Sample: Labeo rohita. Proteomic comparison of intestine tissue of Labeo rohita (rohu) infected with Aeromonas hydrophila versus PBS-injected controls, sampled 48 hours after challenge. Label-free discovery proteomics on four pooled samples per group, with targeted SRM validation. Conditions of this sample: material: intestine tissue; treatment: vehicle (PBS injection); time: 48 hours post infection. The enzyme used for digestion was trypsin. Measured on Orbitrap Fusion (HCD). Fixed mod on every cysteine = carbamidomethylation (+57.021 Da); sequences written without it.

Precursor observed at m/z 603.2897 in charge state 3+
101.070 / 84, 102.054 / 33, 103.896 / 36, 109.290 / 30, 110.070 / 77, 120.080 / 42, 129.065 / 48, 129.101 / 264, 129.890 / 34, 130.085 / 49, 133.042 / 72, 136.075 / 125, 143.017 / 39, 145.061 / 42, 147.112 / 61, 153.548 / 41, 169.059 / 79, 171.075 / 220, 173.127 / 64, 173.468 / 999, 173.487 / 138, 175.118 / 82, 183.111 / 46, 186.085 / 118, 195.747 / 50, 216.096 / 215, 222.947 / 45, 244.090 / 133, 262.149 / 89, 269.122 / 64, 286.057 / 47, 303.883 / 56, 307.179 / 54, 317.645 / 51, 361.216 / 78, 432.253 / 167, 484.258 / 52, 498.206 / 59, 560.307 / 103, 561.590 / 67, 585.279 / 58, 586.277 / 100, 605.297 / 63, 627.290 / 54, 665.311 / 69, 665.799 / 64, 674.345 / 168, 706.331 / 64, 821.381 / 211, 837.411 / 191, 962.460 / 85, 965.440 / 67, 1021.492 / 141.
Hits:
* EKEEAQQQYNQAVSR (0.99)
Modifications: none | Calculated mass: 1806.8497 Da | Error: -1.3 ppm | Backbone bonds with an ion: 7 of 14 | Order not fixed by the main ion series: E1-Q8
What each peak is: 837.41 [y7] | 674.35 [y6] | 432.25 [y4] | 136.08 [Y immonium] | 560.31 [y5] | 262.15 [y2] | 101.07 [Q immonium] | 175.12 [y1] | 361.22 [y3] | 498.21 [b4-H2O] | 102.05 [a1]